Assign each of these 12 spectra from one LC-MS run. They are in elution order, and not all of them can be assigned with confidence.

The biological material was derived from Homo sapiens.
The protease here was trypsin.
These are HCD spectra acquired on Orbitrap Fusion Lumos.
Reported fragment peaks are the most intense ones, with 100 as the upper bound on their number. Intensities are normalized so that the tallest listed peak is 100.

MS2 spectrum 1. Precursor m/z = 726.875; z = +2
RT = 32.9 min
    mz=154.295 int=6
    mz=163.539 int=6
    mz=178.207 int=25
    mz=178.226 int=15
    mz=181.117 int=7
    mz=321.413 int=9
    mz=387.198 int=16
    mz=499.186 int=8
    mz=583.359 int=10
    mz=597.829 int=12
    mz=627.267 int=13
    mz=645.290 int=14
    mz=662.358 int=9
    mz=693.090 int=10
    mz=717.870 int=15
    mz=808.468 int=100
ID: EESGK[GG]PGAHVTVK - 90%
Assigned peaks: 808.468 [y8]; 387.198 [int. SGK[GG]]; 717.870 [parent-H2O 2+]; 645.290 [b5]; 627.267 [b5-H2O]; 597.829 [y11 2+]; 583.359 [y5]; 662.358 [y12 2+]

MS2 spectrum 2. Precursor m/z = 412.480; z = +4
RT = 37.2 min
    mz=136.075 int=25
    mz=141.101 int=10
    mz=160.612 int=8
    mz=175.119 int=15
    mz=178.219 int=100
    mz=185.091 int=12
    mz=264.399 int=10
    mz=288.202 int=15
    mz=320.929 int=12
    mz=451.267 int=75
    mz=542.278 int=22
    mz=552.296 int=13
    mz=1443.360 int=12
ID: RKEPK[GG]SQDIYLR - 50%; else RK[GG]EPKSQDIYLR - 40%
Assigned peaks for the leading candidate: 451.267 [y3]; 136.075 [Imm-Y]; 542.278 [b8 2+]; 288.202 [y2]; 175.119 [y1]

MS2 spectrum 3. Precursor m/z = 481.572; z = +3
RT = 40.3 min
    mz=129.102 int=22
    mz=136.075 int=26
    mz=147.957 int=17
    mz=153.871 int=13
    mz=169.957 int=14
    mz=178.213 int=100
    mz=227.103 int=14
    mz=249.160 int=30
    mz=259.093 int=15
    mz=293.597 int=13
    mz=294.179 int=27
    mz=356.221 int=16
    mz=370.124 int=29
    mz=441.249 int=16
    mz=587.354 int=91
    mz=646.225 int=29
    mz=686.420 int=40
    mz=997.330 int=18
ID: EEEEEPLPTK[GG]K - 85%
Assigned peaks: 587.354 [y4]; 370.124 [b3-H2O]; 646.225 [b5]; 294.179 [y4 2+]; 129.102 [y1-H2O]; 441.249 [int. PTK[GG]]; 259.093 [b2]

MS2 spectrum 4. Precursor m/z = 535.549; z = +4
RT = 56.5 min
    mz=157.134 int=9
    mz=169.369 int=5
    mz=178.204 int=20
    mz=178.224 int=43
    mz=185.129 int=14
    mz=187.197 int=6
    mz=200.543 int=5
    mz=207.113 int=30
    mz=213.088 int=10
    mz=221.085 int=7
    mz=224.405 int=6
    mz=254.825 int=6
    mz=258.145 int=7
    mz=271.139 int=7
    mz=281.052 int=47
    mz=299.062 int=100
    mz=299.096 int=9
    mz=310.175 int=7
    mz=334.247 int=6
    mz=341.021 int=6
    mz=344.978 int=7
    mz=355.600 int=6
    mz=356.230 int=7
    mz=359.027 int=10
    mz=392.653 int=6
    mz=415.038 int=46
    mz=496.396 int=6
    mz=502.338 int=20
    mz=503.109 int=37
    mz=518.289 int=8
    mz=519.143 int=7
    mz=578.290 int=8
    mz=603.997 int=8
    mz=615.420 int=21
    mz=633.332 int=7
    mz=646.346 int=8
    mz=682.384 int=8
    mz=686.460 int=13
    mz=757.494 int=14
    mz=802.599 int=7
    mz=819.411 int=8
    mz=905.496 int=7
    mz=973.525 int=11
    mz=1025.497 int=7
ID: LAQQMENRPSVQAALK[GG]LK - 80%; else LAQQMENRPSVQAALKLK[GG] - 10%
Assigned peaks for the leading candidate: 615.420 [y4]; 502.338 [y3]; 185.129 [b2]; 757.494 [y6]; 686.460 [y5]; 157.134 [a2]; 578.290 [b10 2+]; 905.496 [y15-NH3 2+]

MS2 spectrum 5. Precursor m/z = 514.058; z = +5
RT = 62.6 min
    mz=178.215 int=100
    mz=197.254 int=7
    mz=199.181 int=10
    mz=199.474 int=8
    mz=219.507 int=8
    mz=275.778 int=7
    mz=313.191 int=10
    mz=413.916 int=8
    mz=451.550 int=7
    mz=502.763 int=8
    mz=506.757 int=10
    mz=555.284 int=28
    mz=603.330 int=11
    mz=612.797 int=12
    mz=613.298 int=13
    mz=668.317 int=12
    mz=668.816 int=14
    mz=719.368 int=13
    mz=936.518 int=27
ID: ILAHLTGTEFMQDPDEEHLK[GG]K - 80%; else ILAHLTGTEFMQDPDEEHLKK[GG] - 10%
Assigned peaks for the leading candidate: 555.284 [y8 2+]; 936.518 [b9]; 668.816 [y10-NH3 2+ M+1]; 613.298 [y9 2+ M+1]; 668.317 [y10-NH3 2+]; 612.797 [y9 2+]; 199.181 [a2]; 506.757 [y7 2+]; 451.550 [y10 3+]

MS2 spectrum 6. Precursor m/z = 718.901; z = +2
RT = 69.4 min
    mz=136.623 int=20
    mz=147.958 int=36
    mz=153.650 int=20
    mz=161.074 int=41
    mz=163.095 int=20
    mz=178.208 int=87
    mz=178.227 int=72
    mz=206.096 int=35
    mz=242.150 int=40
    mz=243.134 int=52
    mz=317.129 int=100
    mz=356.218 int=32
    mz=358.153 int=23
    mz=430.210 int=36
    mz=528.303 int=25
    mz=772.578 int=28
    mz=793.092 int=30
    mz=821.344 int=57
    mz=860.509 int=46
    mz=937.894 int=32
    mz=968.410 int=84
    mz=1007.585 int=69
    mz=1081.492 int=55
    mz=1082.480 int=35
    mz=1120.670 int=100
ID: GGMALALAVTKYK[GG] - 40%; else GGMALALAVTK[GG]YK - 15%
Assigned peaks for the leading candidate: 1120.670 [y9]; 317.129 [b4]; 1007.585 [y8]; 430.210 [b5]

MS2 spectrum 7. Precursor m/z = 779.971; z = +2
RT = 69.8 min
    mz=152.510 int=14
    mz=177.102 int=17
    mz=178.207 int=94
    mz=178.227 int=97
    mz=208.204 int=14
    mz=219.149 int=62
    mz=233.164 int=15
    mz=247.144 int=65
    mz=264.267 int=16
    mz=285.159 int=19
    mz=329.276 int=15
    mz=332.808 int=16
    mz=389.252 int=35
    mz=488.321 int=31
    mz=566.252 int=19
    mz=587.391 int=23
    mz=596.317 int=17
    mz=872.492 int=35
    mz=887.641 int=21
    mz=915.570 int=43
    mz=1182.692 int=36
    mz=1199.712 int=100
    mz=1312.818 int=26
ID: VFIGNLNTLVVK[GG]K - 85%; else VFIGNLNTLVVKK[GG] - 10%
Assigned peaks for the leading candidate: 1199.712 [y10]; 247.144 [b2]; 219.149 [a2]; 915.570 [y7]; 1182.692 [y10-NH3]; 389.252 [y2]; 488.321 [y3]; 1312.818 [y11]; 587.391 [y4]; 285.159 [int. IGN]

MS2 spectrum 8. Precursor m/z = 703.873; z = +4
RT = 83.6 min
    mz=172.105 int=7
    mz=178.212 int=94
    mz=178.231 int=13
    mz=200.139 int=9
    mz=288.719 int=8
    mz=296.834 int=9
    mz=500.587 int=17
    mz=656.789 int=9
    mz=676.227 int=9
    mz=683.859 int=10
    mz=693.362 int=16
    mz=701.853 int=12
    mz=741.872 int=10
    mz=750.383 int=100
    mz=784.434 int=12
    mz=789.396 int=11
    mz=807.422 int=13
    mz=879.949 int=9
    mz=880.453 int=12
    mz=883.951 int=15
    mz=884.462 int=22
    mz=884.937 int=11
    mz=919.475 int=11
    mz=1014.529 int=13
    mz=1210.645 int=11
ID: VPFLEFK[GG]APGIPSGMETLKDTPAPR - 90%
Assigned peaks: 750.383 [y14 2+]; 500.587 [y14 3+]; 883.951 [y17 2+]; 701.853 [y13 2+]; 784.434 [y7]; 919.475 [y18 2+]; 741.872 [y14-NH3 2+]; 172.105 [y3 2+]

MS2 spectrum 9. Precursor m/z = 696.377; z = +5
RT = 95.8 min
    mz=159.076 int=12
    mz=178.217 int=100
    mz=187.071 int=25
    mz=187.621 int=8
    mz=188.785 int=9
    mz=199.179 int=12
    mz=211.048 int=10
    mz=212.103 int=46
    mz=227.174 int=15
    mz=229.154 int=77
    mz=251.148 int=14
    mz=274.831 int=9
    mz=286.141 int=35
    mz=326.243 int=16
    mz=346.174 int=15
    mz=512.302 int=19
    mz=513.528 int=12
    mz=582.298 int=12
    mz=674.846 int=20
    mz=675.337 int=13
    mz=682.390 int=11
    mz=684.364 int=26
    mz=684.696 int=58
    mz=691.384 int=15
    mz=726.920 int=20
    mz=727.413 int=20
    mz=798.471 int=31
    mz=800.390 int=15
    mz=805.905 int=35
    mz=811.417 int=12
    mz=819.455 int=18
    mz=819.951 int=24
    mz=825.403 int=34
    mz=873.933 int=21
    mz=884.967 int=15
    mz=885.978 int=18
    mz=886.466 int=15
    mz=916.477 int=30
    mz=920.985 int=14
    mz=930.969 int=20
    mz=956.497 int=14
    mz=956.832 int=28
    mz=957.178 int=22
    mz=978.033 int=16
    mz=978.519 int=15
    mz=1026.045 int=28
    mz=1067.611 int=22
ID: DAVLLVFANKQDLPNAMNAAEITDKLGLHSLR - 90%
Assigned peaks: 684.696 [y19 3+ M+1]; 286.141 [b3]; 1026.045 [y19 2+]; 956.832 [y26 3+ M+1]; 684.364 [y19 3+]; 187.071 [b2]; 819.951 [b15 2+]; 726.920 [y13 2+]; 512.302 [b5]; 819.455 [y15 2+]; 326.243 [int. VLL]; 691.384 [y12 2+]; 884.967 [y16 2+]; 920.985 [b17 2+]; 956.497 [y26 3+]; 159.076 [a2]; 682.390 [y6]

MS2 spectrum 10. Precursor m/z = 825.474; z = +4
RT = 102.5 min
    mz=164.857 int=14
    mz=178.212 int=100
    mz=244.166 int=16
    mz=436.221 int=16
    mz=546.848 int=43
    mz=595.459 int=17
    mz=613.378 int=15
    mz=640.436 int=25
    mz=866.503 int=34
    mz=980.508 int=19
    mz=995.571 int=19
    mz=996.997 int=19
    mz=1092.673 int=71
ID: NDEELNK[GG]LLGKVTIAQGGVLPNIQAVLLPK - 30%; else NDEELNKLLGK[GG]VTIAQGGVLPNIQAVLLPK - 25%
Assigned peaks for the leading candidate: 1092.673 [y10]; 546.848 [y10 2+]; 640.436 [y6]; 244.166 [y2]

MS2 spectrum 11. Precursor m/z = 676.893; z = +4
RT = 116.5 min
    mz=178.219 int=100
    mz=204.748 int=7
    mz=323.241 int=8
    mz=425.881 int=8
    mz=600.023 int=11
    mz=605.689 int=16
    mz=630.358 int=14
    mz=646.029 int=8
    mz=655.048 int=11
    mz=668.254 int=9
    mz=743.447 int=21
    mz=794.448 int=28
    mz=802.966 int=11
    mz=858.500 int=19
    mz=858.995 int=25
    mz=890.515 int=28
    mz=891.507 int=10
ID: RISGLIYEETRGVLKVFLENVIR - 60%
Assigned peaks: 794.448 [b14 2+]; 890.515 [y7]; 858.995 [b15 2+ M+1]; 743.447 [y6]; 858.500 [b15 2+]; 605.689 [b16 3+]; 630.358 [y5]

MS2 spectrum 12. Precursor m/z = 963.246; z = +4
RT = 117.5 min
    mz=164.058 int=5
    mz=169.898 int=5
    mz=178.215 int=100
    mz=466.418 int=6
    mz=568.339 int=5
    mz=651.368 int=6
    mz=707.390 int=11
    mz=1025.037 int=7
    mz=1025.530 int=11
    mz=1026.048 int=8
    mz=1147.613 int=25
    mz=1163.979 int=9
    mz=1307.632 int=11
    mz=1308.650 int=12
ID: LSDYKGKYVVLFFYPLDFTFVC[Carbamidomethyl]PTEIIAFSNR - 60%
Assigned peaks: 1147.613 [y10]; 1025.530 [b17 2+ M+1]; 707.390 [y6]; 1307.632 [y11]; 1025.037 [b17 2+]